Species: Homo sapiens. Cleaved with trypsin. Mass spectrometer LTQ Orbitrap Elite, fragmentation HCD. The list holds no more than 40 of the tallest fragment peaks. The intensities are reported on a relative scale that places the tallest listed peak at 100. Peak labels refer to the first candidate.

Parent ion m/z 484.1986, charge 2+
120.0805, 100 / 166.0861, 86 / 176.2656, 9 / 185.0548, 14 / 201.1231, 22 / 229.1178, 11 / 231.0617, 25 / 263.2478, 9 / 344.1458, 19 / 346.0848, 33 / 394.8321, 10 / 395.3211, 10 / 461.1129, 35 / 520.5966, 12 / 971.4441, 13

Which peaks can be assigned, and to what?
imm F = 120.0805 | y1 = 166.0861 | int(DI-CO) = 201.1231 | int(DI) = 229.1178 | b2 = 231.0617 | int(DDI) = 344.1458 | b3 = 346.0848 | b4 = 461.1129

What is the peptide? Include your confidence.
DDDDIDLF (confidence 98%)